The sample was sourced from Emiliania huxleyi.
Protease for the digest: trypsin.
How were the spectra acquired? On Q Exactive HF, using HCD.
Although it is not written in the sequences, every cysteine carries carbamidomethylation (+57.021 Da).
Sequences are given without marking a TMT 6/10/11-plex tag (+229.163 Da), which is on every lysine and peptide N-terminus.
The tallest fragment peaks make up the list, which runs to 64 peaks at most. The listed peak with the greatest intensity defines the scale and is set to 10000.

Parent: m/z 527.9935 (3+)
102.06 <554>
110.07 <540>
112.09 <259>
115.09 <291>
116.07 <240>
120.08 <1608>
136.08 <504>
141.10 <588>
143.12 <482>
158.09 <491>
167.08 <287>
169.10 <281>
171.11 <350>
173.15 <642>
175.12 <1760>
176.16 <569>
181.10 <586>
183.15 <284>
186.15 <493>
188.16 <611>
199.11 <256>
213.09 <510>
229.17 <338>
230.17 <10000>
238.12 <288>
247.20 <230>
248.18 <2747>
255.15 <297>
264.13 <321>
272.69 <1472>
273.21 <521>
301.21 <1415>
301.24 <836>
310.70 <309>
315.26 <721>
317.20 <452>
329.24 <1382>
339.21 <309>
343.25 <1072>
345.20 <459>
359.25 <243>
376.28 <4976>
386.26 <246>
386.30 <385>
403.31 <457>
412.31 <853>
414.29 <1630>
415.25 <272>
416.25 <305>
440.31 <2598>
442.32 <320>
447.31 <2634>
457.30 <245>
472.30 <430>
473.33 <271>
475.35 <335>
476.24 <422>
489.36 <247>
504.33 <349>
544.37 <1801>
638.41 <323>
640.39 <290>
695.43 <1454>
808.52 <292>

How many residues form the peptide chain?
11 amino acid residues.

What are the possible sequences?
{"PLPTGIETPAK": "99%"}

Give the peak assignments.
- immonium E, 102.06
- tag ion, 230.17
- y3^2, 272.69
- y1-NH3, 359.25
- y1, 376.28
- a2, 412.31
- b2, 440.31
- y2, 447.31
- y3, 544.37
- b4, 638.41
- b5, 695.43
- b6, 808.52

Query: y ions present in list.
y1, y2 and y3.